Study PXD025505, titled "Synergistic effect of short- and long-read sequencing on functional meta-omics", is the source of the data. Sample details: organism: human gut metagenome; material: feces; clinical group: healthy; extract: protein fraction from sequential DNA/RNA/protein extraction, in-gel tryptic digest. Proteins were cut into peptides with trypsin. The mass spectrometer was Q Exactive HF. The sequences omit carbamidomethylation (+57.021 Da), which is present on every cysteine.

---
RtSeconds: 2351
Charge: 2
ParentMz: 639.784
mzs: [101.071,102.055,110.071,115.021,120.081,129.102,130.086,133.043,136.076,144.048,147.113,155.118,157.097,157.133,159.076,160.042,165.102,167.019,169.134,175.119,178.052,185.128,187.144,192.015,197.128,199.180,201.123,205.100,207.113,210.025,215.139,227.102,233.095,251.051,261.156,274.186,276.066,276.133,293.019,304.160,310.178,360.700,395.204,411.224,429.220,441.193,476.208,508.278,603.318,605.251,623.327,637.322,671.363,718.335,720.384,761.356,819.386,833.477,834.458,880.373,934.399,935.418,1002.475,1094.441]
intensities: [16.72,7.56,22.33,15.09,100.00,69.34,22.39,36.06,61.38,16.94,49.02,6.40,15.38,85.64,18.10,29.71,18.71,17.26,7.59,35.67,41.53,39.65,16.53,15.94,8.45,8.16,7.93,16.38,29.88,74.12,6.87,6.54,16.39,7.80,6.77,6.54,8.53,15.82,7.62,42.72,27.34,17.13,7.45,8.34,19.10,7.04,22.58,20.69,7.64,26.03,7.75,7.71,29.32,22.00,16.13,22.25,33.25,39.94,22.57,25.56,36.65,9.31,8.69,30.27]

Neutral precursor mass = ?
The expression (m/z − 1.00728) × 2 evaluates to 1277.553 Da.

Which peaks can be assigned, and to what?
y1 175.12 | y2 304.16 | y4 476.21 | y5 605.25 | y6 718.34 | y7 819.39 | y9 1094.44 | b2 185.13 | a2 157.13 | imm(E) 102.06 | imm(C(cam)) 133.04

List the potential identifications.
ALCDTLEGDER (99%)

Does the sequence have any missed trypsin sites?
Zero missed sites.